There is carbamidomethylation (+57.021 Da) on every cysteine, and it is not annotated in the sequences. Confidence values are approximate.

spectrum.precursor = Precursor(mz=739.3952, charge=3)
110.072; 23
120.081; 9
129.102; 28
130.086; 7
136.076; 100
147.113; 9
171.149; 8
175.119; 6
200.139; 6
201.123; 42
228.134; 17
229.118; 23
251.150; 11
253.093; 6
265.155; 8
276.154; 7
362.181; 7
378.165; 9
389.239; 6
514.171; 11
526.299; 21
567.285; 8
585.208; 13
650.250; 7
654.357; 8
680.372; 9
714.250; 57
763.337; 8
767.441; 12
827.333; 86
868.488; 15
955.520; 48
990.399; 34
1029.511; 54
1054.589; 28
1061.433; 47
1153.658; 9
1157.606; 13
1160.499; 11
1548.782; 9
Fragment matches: 175.12 is y1, 1029.51 is y8, 1157.61 is y9, 1548.78 is y12, 229.12 is b2, 201.12 is a2, 378.17 is internal-VYD, 110.07 is imm(H), 136.08 is imm(Y)
Suggested sequence: DILNLVYDIKPELHTNYR (0.90)
Modified residues: none
Error: +0.0 ppm
Bond coverage: 5 of 17
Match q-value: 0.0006

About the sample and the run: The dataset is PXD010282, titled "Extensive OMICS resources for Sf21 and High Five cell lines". Organisms in this study: Spodoptera frugiperda and Trichoplusia ni. The sample: strain: Sf21; material: cells; extract: tryptic peptides, high pH reversed-phase prefractionated; method: MaxQuant Andromeda peak list, HCD FTMS. Proteolysis was carried out with trypsin. Peaks come from MaxQuant's processed lists, in which most multiply charged fragments are given as 1+.